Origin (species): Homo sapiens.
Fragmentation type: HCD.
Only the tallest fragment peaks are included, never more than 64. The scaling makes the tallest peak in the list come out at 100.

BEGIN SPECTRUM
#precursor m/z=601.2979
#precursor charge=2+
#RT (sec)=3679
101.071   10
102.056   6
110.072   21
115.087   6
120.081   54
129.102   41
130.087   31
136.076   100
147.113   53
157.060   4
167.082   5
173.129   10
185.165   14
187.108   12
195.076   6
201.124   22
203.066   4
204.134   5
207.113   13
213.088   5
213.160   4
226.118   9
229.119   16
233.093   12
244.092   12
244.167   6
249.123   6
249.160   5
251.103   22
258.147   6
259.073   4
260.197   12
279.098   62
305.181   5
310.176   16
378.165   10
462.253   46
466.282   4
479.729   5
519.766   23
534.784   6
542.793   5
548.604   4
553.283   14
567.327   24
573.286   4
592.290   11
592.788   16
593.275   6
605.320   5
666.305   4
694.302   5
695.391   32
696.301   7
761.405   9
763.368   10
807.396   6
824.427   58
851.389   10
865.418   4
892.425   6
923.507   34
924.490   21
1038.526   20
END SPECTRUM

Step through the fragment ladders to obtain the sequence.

With m/z 601.2979 and charge 2+, the precursor has a neutral mass of 1200.581 Da.

y ladder as read from the C-terminus, with water plus a proton (19.018) as the base:
y1 147.113: +128.095 = K
y2 310.176: +163.063 = Y
y3 466.282: +156.106 = R
y4 567.327: +101.045 = T
y5 695.391: +128.064 = Q
y6 824.427: +129.036 = E
y7 923.507: +99.080 = V
y8 1038.526: +115.019 = D
Gap between the last y ion and the whole peptide (MH+): 163.06 = Y

b series, N-terminal residue first, counted from a proton (1.007):
b2 279.098: +278.091 = maybe D + Y, or F + M, or M + M(+15.99); order not shown
b3 378.165: +99.067 = V
b(n) 892.425: +514.260 = an unassigned stretch
From the final b ion to the whole peptide (MH+ minus water): 291.15 = maybe K + Y; order not shown

This spectrum was matched to YDVEQTRYK, which has a computed mass of 1200.578 Da.

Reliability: very high
Identified fragments: y1 at 147.113, y2 at 310.176, y3 at 466.282, y4 at 567.327, y5 at 695.391, y6 at 824.427, y7 at 923.507, y7²⁺ at 462.253, y8 at 1038.526, y8²⁺ at 519.766, b2 at 279.098, b3 at 378.165, b7 at 892.425, y1-H2O at 129.102, y1-NH3 at 130.087, y6-NH3 at 807.396, a2 at 251.103, parent-H2O²⁺ at 592.290, parent-NH3²⁺ at 592.788, int. VE-CO at 201.124, int. VE at 229.119, Imm-Q at 101.071, Imm-E at 102.056, Imm-Y at 136.076